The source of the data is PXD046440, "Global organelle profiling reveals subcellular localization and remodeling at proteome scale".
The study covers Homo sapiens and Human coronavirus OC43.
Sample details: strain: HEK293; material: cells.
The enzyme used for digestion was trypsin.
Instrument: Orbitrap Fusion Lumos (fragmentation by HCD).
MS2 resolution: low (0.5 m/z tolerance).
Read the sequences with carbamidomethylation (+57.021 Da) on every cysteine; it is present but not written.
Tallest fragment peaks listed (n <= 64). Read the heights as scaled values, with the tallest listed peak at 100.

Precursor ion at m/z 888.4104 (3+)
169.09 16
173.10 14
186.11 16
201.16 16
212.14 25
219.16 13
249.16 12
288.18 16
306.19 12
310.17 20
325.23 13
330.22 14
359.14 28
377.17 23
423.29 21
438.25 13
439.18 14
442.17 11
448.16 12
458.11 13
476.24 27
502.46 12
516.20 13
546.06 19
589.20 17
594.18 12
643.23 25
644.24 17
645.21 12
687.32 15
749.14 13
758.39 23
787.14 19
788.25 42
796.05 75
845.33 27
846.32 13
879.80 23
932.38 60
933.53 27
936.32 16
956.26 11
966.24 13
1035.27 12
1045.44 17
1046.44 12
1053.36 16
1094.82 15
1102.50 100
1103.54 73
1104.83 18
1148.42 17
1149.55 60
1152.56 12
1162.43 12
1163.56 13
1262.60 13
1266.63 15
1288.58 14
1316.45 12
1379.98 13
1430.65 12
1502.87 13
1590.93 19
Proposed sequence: AM(+15.99)SAVLCCGPVADNVGLSSDGYLYK, probability 99%
PTMs: oxidation on M2; Chemical formula: C113H179N29O39S3; Calculated monoisotopic mass: 2662.2077 Da; Backbone bonds with an ion: 17 of 24; Species: Homo sapiens; Residues whose order the peaks leave open: A1-M2, C8-G9, P10-V11, D13-V15, G21-Y22, Y24-K25
Labelled peaks: 310.17 y2; 423.29 y3; 212.14 y3²⁺; 643.23 y5; 758.39 y6; 845.33 y7; 932.38 y8; 1045.44 y9; 1102.50 y10; 1430.65 y13; 1094.82 y20²⁺; 219.16 b2; 306.19 b3; 377.17 b4; 476.24 b5; 589.20 b6; 749.14 b7; 966.24 b9; 1162.43 b11; 359.14 b4-H2O; 458.11 b5-H2O; 448.16 a5; 846.32 y7 isotope; 933.53 y8 isotope; 1046.44 y9 isotope; 1103.54 y10 isotope